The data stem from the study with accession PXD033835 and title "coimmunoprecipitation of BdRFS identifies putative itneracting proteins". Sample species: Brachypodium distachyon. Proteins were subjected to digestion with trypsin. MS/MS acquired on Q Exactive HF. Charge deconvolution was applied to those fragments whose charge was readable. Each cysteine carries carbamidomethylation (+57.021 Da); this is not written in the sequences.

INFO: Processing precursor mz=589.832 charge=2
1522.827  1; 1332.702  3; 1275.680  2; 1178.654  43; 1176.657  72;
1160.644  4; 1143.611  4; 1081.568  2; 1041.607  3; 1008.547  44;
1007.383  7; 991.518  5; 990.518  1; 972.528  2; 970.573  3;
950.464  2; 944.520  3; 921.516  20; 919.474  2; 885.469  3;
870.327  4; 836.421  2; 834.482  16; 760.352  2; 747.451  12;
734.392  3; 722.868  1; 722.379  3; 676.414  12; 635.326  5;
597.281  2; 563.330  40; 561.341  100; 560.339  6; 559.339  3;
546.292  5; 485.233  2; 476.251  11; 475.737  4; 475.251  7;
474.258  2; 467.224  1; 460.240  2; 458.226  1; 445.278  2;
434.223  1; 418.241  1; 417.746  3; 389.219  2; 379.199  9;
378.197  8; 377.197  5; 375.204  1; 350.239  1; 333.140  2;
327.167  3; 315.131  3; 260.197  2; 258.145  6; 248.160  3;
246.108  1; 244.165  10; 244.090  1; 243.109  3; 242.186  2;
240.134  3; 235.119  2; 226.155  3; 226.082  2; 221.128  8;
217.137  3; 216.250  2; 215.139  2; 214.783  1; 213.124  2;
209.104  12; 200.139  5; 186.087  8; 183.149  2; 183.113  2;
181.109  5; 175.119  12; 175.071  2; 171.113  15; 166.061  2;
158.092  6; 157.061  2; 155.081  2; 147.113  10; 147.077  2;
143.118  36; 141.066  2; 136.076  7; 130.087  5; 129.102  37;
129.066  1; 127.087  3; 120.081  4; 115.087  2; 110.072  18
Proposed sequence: GISSSALPYKR (90%)
Mods: none
Formula: C52H87N15O16
Share of listed intensity explained: 38%
Cleavages seen: 7 of 10
Measured neutral mass: 1177.649 Da
Residues the ladder does not order: G1-I2, P8-K10
Assigned peaks: 175.119 = y1 | 563.330 = y4 | 676.414 = y5 | 747.451 = y6 | 834.482 = y7 | 417.746 = y7²⁺ | 921.516 = y8 | 1008.547 = y9 | 171.113 = b2 | 258.145 = b3 | 158.092 = y1-NH3 | 991.518 = y9-NH3 | 240.134 = b3-H2O | 327.167 = b4-H2O | 485.233 = b6-H2O | 143.118 = a2 | 1178.654 = precursor | 246.108 = internal-SSA | 333.140 = internal-SSSA | 389.219 = internal-PYK | 136.076 = immonium Y